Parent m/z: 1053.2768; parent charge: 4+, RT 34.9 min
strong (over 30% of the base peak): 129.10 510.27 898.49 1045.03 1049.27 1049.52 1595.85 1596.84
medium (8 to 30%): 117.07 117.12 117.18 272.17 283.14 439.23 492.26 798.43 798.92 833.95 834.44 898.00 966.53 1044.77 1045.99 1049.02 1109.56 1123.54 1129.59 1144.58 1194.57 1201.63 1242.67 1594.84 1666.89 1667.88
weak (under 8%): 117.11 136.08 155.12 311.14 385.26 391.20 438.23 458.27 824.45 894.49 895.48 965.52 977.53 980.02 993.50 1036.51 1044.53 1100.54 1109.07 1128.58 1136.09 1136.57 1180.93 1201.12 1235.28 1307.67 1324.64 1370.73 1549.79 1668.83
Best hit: QIEHYNEAYLEYQKIAGSAGSQNPIAVSLRDRMNSTR (60%); alternatively none of these (40%)
Identified fragments:
y(21) 2+	1109.07
y(22) 2+	1144.58
y(23) 2+	1201.12
b(32) 3+	1201.63
y(21)-NH3 2+	1100.54
y(22)-NH3 2+	1136.09
precursor-NH3 4+	1049.02
Y immonium	136.08
precursor-NH3 4+ isotope	1049.27
precursor-NH3 4+ 2nd isotope	1049.52
y(21) 2+ isotope	1109.56
Likely also present: FYKAPQQLYAAQFYIPR, 2+, precursor 1052.56. Ions: y(2) 272.17, b(2) 311.14, y(3) 385.26, b(3) 439.23, b(4) 510.27, y(8) 965.52, y(9) 1128.58, y(13) 1594.84

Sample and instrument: Organism: Akkermansia muciniphila ATCC BAA-835. Experimental condition: strain: MucT (ATCC BAA-835); material: cells; medium: basal medium; treatment: vehicle control; time: 12 h. Protein digestion was performed with trypsin. Fragment spectra were generated by HCD and measured on Orbitrap Exploris 480.